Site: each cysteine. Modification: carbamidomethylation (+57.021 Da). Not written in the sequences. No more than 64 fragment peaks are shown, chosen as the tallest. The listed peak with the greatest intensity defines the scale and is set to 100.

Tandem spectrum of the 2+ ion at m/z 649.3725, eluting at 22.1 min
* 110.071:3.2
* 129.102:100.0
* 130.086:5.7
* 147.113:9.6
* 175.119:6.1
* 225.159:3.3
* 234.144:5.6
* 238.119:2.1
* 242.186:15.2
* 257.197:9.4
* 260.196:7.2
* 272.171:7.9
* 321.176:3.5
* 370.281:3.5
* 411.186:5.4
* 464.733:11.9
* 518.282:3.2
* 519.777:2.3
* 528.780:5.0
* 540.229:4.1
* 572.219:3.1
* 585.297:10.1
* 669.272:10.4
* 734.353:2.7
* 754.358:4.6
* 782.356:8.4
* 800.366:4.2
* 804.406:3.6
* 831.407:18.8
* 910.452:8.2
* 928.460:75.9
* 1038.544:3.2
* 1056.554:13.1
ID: LKKPPTDEELK, 99%
Modified residues: none
Formula: C58H100N14O19
Calculated mass: 1296.7289 Da
Precursor error: +1.2 ppm
Bond coverage: 7 of 10
Protein match: Protein DEK (DEK, P35659)
Position in protein: 316-326
Organism: Homo sapiens
Precursor neutral mass: 1296.730 Da
Stretches of unproven order: L1-K2, T6-D7
Interpreted peaks: y1 +K at 147.11, y2 +L at 260.20, y4 +EE at 518.28, y6 +TD at 734.35, y7 +P at 831.41, y8 +P at 928.46, y8++ at 464.73, y9 +K at 1056.55, y9++ at 528.78, b2 +LK at 242.19, b3 +K at 370.28, b9 at 1038.54, b9++ at 519.78, y1-H2O at 129.10, y1-NH3 at 130.09, y8-H2O at 910.45, b2-NH3 at 225.16, int(KK) at 257.20, int(PPTD) at 411.19, int(PPTDE) at 540.23, int(PTDEE) at 572.22, int(PPTDEE) at 669.27

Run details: In terms of species, the sample is from Homo sapiens. The digesting enzyme was trypsin. Ion dissociation was performed by HCD.